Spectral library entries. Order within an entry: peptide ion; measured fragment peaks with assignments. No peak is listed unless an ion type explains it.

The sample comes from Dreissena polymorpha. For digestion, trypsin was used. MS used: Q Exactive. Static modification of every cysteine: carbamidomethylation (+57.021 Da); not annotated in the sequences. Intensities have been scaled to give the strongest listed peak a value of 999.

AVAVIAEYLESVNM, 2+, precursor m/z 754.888
104.0532	162	M immonium
136.0759	86	Y immonium
143.1180	512	a2
150.0586	256	y1
159.1131	135	int SV-28
171.1128	692	b2
185.1290	69	int IA
187.1078	135	int SV
201.0870	69	int AE
214.1187	103	int VN
242.1500	999	b3
246.0910	107	y2-18
247.0749	540	y2-17
249.1613	54	int YL-28
264.1012	645	y2
270.1813	73	int VAV
277.1535	120	int YL
284.1965	135	int AVI
301.1506	36	int SVN
313.2235	306	a4
314.1716	81	int IAE
341.2182	502	b4
355.2339	220	int AVIA
364.1507	181	int AEY
388.1849	79	int EYL-18
406.1966	127	int EYL
454.3039	161	b5
477.2330	143	int IAEY
525.3383	92	b6
654.3851	184	b7
817.4437	196	b8
930.5267	87	b9
Conf.: confident, 99%

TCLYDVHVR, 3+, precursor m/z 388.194
86.0970	999	L/I immonium
110.0715	181	H immonium
112.0872	26	R-17 immonium
133.0433	91	C(cam) immonium
136.0757	652	Y immonium
158.0921	50	y1-17
175.1191	440	y1
206.1269	254	y3^2
209.1400	26	int VH-28
237.1340	93	int VH
246.1269	326	int CL-28
255.6599	116	y4^2
262.0861	108	b2
274.1225	51	int CL
274.1877	174	y2
279.0977	75	int YD
313.1740	51	y5^2
352.1613	28	int DVH
394.7060	90	y6^2
411.2464	274	y3
510.3145	281	y4
625.3421	412	y5
788.4065	279	y6
Conf.: confident, 99%